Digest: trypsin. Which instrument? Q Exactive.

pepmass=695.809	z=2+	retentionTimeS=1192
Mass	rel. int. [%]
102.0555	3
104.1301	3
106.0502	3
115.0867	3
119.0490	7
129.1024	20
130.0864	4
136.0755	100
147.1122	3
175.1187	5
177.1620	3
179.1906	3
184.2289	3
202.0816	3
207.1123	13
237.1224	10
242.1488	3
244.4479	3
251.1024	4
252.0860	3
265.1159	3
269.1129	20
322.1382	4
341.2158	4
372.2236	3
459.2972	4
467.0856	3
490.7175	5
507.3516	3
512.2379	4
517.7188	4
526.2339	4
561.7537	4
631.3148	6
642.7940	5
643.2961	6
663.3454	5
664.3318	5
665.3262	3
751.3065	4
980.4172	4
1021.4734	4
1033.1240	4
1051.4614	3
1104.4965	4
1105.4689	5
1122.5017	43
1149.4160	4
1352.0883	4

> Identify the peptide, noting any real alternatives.
KKDYESNDAAYS
ID confidence: firm

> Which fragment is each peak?
136.0755 [Y immonium], 1122.5017 [b10], 269.1129 [y2], 643.2961 [b11^2], 664.3318 [b5], 1105.4689 [b10-NH3], 490.7175 [b8^2], 322.1382 [y3-H2O], 251.1024 [y2-H2O], 561.7537 [b10^2], 980.4172 [b8], 517.7188 [b9-NH3^2], 1104.4965 [b10-H2O], 526.2339 [b9^2], 106.0502 [y1], 372.2236 [b3], 202.0816 [int(SN)], 1051.4614 [b9], 102.0555 [E immonium]

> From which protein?
Integrin alpha-2 domain-containing protein (MEDL_40391, A0A8S3T9D7), residues 1093 to 1104.

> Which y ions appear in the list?
y1 and y2.

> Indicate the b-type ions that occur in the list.
b3, b5, b8, b9, b10 and b11.

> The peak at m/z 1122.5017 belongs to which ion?
The signal at m/z 1122.5017 is annotated b10: the first 10 residues (KKDYESNDAA), charge 1+.